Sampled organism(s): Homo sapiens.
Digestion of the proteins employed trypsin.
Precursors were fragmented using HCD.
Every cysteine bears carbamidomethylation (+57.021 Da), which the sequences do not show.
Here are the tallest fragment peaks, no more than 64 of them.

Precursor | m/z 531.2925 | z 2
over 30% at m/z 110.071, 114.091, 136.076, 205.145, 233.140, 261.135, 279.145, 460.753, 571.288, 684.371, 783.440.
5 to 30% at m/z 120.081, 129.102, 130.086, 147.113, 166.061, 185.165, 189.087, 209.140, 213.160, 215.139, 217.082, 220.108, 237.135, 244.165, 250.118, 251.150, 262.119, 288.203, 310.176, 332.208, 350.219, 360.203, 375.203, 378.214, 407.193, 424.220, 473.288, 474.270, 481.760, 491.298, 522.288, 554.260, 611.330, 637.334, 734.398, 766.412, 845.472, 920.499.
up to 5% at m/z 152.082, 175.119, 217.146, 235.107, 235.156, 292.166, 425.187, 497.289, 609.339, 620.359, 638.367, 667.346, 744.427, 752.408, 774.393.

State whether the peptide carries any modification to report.
Yes. Modification entry: acetylation on the N-terminus.

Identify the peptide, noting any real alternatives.
  (ac)-VHVIFNYK | confident

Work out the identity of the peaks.
imm(H) (110.071) | a1 (114.091) | imm(F) (120.081) | y1-H2O (129.102) | y1-NH3 (130.086) | imm(Y) (136.076) | y1 (147.113) | internal-VI-CO (185.165) | internal-HV-CO (209.140) | internal-VI (213.160) | internal-HV (237.135) | a2 (251.150) | b2-H2O (261.135) | internal-FN (262.119) | b2 (279.145) | y2-H2O (292.166) | y2 (310.176) | a3 (350.219) | b3-H2O (360.203) | internal-IFN (375.203) | b3 (378.214) | y3-NH3 (407.193) | y3 (424.220) | y7++ (460.753) | b4-H2O (473.288) | internal-VIFN (474.270) | b4 (491.298) | internal-HVIF (497.289) | precursor-H2O++ (522.288) | y4-NH3 (554.260) | y4 (571.288) | b5-H2O (620.359) | b5 (638.367) | y5-NH3 (667.346) | y5 (684.371) | b6-H2O (734.398) | b6 (752.408) | y6-NH3 (766.412) | y6 (783.440) | y7 (920.499)

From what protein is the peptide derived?
Calreticulin (CALR, P27797), residues 144 to 151.

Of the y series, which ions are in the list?
y1, y2, y3, y4, y5, y6 and y7.

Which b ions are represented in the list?
b2, b3, b4, b5 and b6.

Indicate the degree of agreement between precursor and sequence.
Expected m/z 531.2926; deviation -0.1 ppm.